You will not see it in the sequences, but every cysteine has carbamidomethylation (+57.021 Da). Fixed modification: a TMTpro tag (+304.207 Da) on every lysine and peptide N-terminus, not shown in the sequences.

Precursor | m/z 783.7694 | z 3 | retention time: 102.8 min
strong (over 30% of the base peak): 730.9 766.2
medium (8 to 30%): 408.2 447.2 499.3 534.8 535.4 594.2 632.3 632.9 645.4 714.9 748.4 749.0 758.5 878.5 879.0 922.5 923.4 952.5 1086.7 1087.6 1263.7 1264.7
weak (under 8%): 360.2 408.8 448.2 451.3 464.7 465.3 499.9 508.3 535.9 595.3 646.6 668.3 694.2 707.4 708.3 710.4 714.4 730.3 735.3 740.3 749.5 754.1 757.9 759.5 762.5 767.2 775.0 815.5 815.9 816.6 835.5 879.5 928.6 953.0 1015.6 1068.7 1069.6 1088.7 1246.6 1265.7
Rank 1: LAGVLGLSAPMLSQLM[Oxidation]SGQR
Certainty: very high
PTMs: oxidation on M16
Molecular formula: C95[13C]7H178N26[15N]2O30S2
Theoretical neutral mass: 2348.2881 Da
Precursor error: -0.7 ppm
Matched intensity: 37%
Bonds covered: 12 of 19
From protein: Putative DNA-binding protein (KY5_4075c, A0A291QCA2)
Precursor neutral mass: 2348.286 Da
Order not fixed by the main ion series: L1-V4, P10-L12, G18-R20
Fragment annotation:
mz,ion
360.2,y3
408.2,b6++
447.2,y4
448.2,y4 iso1
594.2,y5
595.3,y5 iso1
632.3,y11++
645.4,b4
646.6,b4 iso1
707.4,y6
714.9,b12++
749.0,b13-H2O++
757.9,b13++
758.5,b5
759.5,b5 iso1
815.5,b6
835.5,y7
878.5,b15++
922.5,y8
923.4,y8 iso1
928.6,b7
952.5,b16++
1015.6,b8
1068.7,b9-H2O
1086.7,b9
1246.6,y11-NH3
1263.7,y11

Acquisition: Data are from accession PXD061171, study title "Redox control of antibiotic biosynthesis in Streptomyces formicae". Species: Streptomyces formicae. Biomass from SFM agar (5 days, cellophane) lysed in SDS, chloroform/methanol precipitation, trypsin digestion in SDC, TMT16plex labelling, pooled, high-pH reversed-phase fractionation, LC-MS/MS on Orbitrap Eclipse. The sample: material: whole-cell biomass; medium: SFM agar; time: 5 days growth. Digestion of the proteins employed trypsin. Which instrument and fragmentation? Orbitrap Eclipse and CID. The fragment scans are low resolution (about ±0.5 m/z).